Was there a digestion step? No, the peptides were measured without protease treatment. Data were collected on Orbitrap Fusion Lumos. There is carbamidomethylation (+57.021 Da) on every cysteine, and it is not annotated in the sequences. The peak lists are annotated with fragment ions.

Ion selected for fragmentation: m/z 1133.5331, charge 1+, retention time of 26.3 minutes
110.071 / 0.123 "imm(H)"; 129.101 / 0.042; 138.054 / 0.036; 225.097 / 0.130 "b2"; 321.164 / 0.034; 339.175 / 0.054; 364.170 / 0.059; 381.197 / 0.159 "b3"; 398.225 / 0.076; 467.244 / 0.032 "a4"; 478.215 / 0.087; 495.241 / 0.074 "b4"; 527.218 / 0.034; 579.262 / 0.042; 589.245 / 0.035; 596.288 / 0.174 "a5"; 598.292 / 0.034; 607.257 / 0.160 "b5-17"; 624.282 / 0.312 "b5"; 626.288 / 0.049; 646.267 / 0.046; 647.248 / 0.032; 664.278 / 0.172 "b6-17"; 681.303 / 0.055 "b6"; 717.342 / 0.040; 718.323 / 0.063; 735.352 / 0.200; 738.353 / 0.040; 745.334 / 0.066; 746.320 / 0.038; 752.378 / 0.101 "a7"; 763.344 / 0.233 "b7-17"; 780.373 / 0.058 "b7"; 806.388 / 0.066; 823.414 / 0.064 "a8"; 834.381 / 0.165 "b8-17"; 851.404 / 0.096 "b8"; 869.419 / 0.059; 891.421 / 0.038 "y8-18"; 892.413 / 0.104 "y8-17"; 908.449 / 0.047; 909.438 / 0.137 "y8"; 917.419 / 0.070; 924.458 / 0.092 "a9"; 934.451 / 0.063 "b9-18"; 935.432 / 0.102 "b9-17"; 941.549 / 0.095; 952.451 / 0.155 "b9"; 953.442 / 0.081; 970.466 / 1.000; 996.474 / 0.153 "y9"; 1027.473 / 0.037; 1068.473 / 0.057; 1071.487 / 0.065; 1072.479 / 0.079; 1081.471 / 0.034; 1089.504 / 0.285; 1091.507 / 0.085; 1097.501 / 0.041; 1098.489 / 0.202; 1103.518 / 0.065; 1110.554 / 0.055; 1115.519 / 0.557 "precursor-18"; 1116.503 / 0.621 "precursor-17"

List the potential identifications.
HSRNEGVATY 0.99

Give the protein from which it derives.
Catenin beta-1 (CTNNB1, P35222, Homo sapiens), residues 645 to 654.

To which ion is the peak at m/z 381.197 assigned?
m/z 381.197: b3, the first 3 residues (HSR), charge 1+.

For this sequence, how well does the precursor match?
By calculation the m/z is 1133.5334, which means an error of -0.3 ppm.

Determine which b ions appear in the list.
b2, b3, b4, b5, b6, b7, b8 and b9.